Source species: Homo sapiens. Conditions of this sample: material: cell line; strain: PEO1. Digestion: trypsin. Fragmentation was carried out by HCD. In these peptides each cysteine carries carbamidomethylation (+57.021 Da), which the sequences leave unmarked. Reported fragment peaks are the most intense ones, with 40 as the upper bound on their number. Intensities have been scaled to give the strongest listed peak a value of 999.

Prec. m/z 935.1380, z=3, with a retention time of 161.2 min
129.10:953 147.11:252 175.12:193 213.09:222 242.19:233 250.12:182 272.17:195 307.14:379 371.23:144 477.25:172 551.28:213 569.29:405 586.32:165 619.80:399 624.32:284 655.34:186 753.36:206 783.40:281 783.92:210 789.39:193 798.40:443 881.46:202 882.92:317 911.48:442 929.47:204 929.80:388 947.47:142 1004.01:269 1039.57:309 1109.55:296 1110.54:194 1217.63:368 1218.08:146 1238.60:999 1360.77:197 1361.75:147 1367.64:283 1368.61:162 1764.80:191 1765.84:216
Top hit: KLETNPDIKPSNVEPMEKEFGLCK (99%)
Elemental formula: C122H199N31O40S2; Calculated monoisotopic mass: 2802.3932 Da; Mass error: -0.4 ppm; Explained intensity: 64%; Backbone bonds with an ion: 14 of 23; Taxon: Homo sapiens; Observed mass: 2802.392 Da; Residues whose order the peaks leave open: K1-L2, T4-N5, P6-D7, P10-V13, P15-E17, G21-L22
Peak identities:
129.10 → y1-18
147.11 → y1
213.09 → int(PD)
242.19 → b2
307.14 → y2
371.23 → b3
477.25 → y4
569.29 → b5-17
586.32 → b5
619.80 → y10^2
624.32 → y5
753.36 → y6
798.40 → b7
881.46 → y7
882.92 → y15^2
911.48 → b8
929.47 → prec-17^3
1039.57 → b9
1109.55 → y19^2
1238.60 → y10
1367.64 → y11